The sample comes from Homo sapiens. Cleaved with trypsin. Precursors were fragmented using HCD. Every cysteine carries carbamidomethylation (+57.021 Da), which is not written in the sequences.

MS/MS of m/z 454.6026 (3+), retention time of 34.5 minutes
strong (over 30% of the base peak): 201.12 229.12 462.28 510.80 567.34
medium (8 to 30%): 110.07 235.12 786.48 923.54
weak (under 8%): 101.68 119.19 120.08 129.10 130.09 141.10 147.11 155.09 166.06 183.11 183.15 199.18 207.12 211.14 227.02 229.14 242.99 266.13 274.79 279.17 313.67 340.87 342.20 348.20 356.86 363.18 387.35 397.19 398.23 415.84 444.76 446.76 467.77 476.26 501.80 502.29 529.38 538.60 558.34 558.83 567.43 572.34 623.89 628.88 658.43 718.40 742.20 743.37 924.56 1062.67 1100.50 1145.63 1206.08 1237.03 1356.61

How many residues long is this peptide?
It has 11 residues.

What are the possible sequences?
DLLPHQELRIK
How sure: 0.99

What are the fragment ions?
imm. H 110.07; y1-18 129.10; y1-17 130.09; y1 147.11; int. LP-28 183.15; a2 201.12; int. PH-28 207.12; int. LP 211.14; b2 229.12; int. PH 235.12; int. HQ 266.13; y8^3 340.87; b3 342.20; int. LPH 348.20; int. PHQ 363.18; y7^2 462.28; int. LPHQ 476.26; y8-18^2 501.80; y8-17^2 502.29; y8^2 510.80; y4 529.38; y9-18^2 558.34; y9-17^2 558.83; y9^2 567.34; y10^2 623.89; y5 658.43; y6 786.48; y7 923.54